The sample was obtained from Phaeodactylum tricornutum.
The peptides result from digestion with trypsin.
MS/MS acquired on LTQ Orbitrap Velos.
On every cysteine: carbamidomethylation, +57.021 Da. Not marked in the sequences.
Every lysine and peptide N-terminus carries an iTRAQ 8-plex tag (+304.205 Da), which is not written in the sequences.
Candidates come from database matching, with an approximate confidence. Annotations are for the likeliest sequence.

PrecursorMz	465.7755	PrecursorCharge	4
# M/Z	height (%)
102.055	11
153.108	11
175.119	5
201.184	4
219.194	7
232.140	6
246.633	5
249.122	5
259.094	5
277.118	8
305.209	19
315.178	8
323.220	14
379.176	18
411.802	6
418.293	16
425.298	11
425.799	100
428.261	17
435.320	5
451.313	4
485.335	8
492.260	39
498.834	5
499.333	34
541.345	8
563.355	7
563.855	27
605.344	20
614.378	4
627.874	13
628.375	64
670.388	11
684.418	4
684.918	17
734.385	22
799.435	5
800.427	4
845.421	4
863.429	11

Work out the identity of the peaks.
175.12,y1 +R
232.14,y2 +G
379.18,y3 +M[Oxidation]
492.26,y4 +L
246.63,y4^2+
605.34,y5 +L
734.39,y6 +E
863.43,y7 +E
418.29,b1 +L
425.80,b2^2+ +K
499.33,b3^2+ +F
563.86,b4^2+ +E
628.38,b5^2+ +E
684.92,b6^2+ +L
315.18,y3-CH4SO
428.26,y4-CH4SO
541.35,y5-CH4SO
670.39,y6-CH4SO
845.42,y7-H2O
249.12,int(FE-CO)
259.09,int(EE)
277.12,int(FE)
102.06,Imm-E

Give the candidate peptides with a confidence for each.
LKFEELLM[Oxidation]GR (prob. 99%)

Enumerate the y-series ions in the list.
y1, y2, y3, y4, y5, y6 and y7.

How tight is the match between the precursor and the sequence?
That is an error of -3.8 ppm, since the calculated m/z is 465.7773.

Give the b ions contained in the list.
b1, b2, b3, b4, b5 and b6.

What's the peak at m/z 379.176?
m/z 379.176: y3, the last 3 residues (MGR), charge 1+.